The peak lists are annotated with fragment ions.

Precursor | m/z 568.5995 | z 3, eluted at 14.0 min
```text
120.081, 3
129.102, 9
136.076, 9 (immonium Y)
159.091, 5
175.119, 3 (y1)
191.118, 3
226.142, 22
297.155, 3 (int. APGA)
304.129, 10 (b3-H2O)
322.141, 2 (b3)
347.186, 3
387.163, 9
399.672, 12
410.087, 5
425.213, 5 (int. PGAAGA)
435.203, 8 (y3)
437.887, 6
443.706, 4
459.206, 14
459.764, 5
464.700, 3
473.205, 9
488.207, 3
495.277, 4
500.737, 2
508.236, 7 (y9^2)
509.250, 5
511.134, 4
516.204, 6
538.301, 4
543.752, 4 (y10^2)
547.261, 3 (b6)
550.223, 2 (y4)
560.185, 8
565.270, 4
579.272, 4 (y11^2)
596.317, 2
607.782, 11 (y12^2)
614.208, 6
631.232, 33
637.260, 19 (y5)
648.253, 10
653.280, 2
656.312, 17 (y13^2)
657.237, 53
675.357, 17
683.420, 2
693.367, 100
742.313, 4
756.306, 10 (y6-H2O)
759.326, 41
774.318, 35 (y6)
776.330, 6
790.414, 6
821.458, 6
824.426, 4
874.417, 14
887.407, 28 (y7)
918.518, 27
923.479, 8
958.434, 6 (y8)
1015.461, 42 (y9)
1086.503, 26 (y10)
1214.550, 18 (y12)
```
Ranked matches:
#1 GTYAPGAAGAIHSDMER, probability 99%
Modified residues: none; Precursor mass error: +2.0 ppm; Intensity explained: 36%; Cleavages seen: 13 of 16; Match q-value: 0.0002; Protein match: Obg-like ATPase homolog (PPAR00522_LOCUS8936, A0A7S0UYI7)

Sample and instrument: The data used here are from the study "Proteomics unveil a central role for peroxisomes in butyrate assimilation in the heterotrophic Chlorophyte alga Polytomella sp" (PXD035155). The sample was prepared from Polytomella sp. SAG 198.80. Sample conditions: strain: SAG 198.80; material: cells; medium: HAP medium with acetate (1 gC/L); time: exponential growth phase. Proteolytic enzyme: trypsin. MS used: Q Exactive HF.